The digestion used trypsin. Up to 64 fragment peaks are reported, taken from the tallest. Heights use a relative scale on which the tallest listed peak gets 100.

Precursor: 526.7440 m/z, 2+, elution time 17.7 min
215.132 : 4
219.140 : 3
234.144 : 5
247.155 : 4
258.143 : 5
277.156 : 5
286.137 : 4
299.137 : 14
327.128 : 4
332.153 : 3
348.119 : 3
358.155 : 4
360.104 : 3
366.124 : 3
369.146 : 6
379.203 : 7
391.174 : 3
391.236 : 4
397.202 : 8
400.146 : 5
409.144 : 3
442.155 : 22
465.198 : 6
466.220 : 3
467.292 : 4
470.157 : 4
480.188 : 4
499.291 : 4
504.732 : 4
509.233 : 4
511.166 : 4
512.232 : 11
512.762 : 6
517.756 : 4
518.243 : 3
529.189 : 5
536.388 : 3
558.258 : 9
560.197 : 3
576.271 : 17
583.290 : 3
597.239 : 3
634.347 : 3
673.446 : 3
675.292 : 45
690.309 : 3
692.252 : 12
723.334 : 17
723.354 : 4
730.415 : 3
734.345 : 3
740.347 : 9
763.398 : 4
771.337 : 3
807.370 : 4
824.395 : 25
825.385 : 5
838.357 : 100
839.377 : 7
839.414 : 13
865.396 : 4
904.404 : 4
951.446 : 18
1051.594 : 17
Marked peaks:
- y2, 234.14
- y3, 397.20
- y4, 512.23
- y5, 675.29
- y6, 838.36
- y7, 951.45
- internal-YYD, 442.16
- internal-YDYS, 529.19
Call: TIYYDYSK
Probability: 99%
Chemical formula: C50H69N9O16
Precursor mass error: -12.1 ppm
Matched intensity: 40%
Order not shown by the fragments: S7-K8